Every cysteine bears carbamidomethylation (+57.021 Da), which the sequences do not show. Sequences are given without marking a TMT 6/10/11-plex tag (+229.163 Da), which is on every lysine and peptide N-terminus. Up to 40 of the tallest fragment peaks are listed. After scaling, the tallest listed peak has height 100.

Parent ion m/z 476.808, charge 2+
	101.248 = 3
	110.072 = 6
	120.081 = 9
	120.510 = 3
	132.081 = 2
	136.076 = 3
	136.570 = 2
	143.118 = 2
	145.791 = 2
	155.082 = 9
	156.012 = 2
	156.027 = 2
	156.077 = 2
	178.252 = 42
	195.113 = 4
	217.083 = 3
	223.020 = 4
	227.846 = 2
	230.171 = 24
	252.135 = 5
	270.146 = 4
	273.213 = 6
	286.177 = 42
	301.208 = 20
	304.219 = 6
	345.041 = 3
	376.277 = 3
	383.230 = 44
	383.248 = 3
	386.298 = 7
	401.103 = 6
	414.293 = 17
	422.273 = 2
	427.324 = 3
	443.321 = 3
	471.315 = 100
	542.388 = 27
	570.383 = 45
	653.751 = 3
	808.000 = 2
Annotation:
y3: 286.177
y4: 383.230
b1: 301.208
b2: 414.293
b3: 471.315
b4: 570.383
a1: 273.213
a2: 386.298
a3: 443.321
a4: 542.388
internal PG: 155.082
internal PP: 195.113
internal PPG: 252.135
intact tag: 230.171
Candidate: AIGVPPGL 0.95
Modified residues: only the fixed ones
Theoretical neutral mass: 951.5956 Da
Intensity explained: 74%
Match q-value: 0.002
Source protein: Alanine--glyoxylate transaminase (Dhaf_4850, B8G0A9)
Termini: one end was not made by the enzyme
Order not fixed by the main ion series: P6-L8

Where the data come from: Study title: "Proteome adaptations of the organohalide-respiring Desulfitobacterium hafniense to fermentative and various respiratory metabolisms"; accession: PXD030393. The origin of the sample is Desulfitobacterium hafniense DCB-2. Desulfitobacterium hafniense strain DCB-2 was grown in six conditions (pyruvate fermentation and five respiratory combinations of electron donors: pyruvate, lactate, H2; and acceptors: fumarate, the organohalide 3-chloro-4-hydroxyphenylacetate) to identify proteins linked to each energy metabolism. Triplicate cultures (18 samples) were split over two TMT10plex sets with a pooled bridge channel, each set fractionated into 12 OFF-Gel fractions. Sample details: strain: DCB-2; material: cells; extract: OFF-Gel peptide fraction; fraction: 04. The protease here was trypsin. Note that the data were acquired on Orbitrap Fusion Lumos with HCD fragmentation.